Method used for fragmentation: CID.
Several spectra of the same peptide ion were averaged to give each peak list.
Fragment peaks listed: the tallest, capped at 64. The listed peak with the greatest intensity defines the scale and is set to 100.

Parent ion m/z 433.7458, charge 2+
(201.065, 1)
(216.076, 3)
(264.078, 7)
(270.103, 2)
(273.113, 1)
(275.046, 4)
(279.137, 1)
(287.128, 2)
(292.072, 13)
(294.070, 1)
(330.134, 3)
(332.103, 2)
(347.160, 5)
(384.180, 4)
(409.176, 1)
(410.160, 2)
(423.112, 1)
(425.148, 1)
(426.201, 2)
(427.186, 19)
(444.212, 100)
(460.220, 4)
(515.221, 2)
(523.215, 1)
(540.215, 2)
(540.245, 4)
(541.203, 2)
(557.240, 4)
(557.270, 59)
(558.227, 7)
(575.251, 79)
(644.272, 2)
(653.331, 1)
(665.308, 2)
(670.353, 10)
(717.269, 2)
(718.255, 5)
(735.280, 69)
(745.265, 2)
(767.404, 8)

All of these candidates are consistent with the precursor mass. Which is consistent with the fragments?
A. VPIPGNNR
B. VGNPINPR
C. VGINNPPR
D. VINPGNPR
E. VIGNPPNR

A, which is VPIPGNNR. Matching the b and y ions to the spectrum gives 5 for A, 1 for B, 1 for C, 1 for D and 1 for E.

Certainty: 0.99
Peak assignments:
y5: 557.270
y6: 670.353
y7: 767.404
y5-NH3: 540.245
y4: 460.220
y5++: 279.137
y6-NH3: 653.331